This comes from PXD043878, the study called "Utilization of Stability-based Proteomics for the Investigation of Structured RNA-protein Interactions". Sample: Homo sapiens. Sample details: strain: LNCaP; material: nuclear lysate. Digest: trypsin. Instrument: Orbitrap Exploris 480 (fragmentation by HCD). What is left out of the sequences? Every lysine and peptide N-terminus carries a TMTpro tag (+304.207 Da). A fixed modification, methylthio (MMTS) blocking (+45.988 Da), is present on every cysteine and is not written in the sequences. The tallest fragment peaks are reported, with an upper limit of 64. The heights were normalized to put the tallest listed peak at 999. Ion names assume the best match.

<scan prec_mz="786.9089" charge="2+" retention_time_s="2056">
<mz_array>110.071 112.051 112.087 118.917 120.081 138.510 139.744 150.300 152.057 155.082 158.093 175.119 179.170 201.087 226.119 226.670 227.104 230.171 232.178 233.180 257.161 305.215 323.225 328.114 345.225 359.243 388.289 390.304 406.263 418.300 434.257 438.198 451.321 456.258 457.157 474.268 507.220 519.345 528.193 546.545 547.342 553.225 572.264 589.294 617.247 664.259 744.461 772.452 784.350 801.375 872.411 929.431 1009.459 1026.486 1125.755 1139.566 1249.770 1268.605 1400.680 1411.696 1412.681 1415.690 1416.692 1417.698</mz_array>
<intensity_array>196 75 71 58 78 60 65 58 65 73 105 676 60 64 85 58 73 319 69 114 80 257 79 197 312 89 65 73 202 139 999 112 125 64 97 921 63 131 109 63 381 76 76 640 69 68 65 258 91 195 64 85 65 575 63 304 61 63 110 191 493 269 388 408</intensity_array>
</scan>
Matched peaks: {"112.087": "R-17 immonium", "155.082": "int. PG", "158.093": "y1-17", "175.119": "y1", "201.087": "int. EA", "226.119": "int. PGA", "257.161": "y2-17", "305.215": "cleaved tag", "328.114": "int. PDD", "345.225": "y3", "406.263": "a1", "434.257": "b1", "438.198": "int. PGAPD", "456.258": "y4-18", "457.157": "int. PDDE", "474.268": "y4", "519.345": "a2", "528.193": "int. PDDEA", "547.342": "b2", "553.225": "int. PGAPDD", "572.264": "y5-17", "589.294": "y5", "744.461": "a5", "772.452": "b5", "784.350": "y7-17", "801.375": "y7", "872.411": "y8", "929.431": "y9", "1009.459": "y10-17", "1026.486": "y10", "1139.566": "y11"}
Ranking:
1. EIPGAPDDEAVR (confidence 99%)
Chemical formula: C61[13C]7H110N16[15N]2O24
Precursor error: -5.3 ppm
Share of listed intensity explained: 64%
Bond coverage: 9 of 11
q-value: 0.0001
Protein's organism: Homo sapiens
Precursor neutral mass: 1571.803 Da
Cleavage: one end was not made by the enzyme